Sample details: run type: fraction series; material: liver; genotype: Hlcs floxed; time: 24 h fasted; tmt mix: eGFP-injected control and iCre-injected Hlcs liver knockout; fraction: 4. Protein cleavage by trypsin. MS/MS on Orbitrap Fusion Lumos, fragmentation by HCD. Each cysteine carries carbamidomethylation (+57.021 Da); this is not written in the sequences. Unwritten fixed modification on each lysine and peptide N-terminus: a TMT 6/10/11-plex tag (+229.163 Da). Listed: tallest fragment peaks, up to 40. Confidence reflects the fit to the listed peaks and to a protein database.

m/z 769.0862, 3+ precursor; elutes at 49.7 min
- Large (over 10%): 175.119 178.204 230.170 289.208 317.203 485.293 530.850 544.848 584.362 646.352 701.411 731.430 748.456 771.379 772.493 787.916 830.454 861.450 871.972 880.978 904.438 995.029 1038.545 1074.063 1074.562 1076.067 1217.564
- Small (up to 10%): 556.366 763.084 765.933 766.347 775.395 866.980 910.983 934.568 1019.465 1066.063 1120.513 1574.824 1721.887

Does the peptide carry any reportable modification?
No modifications to list.

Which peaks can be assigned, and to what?
y1 +R = 175.119, y5 = 646.352, y6 +E = 775.395, y7 +E = 904.438, y8 +D = 1019.465, y9 +T = 1120.513, y10 +P = 1217.564, y11 +K = 1574.824, y11^2+ = 787.916, y12 +F = 1721.887, y12^2+ = 861.450, y13^2+ +V = 910.983, y15^2+ +PA = 995.029, b1 +S = 317.203, b3 +PA = 485.293, b4 +V = 584.362, b5 +F = 731.430, b6^2+ +K = 544.848, b9^2+ +PTD = 701.411, b10^2+ +E = 765.933, b11^2+ +E = 830.454, b12^2+ +T = 880.978, b15^2+ +IQE = 1066.063, b12-18^2+ = 871.972, a1 = 289.208, a4 = 556.366, prec-18^3+ = 763.084, int. PAVFK = 772.493, whole tag = 230.170

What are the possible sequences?
SPAVFKPTDEETIQER
Reliability: 0.99